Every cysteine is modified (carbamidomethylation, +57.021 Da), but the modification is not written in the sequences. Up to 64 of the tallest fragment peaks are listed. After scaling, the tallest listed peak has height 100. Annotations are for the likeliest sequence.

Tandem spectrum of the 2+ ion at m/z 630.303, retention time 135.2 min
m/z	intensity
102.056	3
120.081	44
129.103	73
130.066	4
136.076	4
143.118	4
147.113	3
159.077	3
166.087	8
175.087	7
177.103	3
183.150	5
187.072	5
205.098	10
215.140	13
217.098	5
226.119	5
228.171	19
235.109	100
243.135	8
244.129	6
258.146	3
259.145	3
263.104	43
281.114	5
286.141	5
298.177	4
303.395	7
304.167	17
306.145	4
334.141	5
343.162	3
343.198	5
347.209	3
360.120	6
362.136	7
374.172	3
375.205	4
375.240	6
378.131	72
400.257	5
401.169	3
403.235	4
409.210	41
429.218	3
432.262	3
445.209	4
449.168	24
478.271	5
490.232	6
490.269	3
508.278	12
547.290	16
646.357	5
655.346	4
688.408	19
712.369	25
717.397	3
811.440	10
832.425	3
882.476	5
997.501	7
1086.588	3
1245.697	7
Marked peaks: y1 +F (166.087), y2 +D (281.114), y3 +K (409.210), y4 +V (508.278), y5 +F (655.346), y6 +G (712.369), y7 +V (811.440), y8 +A (882.476), y9 +D (997.501), b2 +DF (263.104), b3 +D (378.131), b4 +A (449.168), y4-H2O (490.269), b3-H2O (360.120), a2 (235.109), int(DA-CO) (159.077), int(GF-CO) (177.103), int(DA) (187.072), int(GF) (205.098), int(VK) (228.171), int(KD) (244.129), int(DAV) (286.141), int(VGF) (304.167), int(FDA) (334.141), int(DAVG) (343.162), int(VKD) (343.198), int(AVGF) (375.205), int(FVK) (375.240), int(VGFV) (403.235), int(GFVK) (432.262), imm F (120.081)
Best candidate: DFDAVGFVKDF
Estimated confidence: 99%
Formula: C60H82N12O18
Matched intensity: 67%
Cleavages seen: 9 of 10
Source protein: ADP,ATP carrier protein (sesB, Q26365)
Protein's organism: Drosophila melanogaster
Observed mass: 1258.591 Da
Order not fixed by the main ion series: D1-F2

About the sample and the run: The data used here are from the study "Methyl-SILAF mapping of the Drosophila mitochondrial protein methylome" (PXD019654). The biological source of the sample is Drosophila melanogaster. Peptides were generated by digestion with trypsin. Spectra were acquired by HCD fragmentation.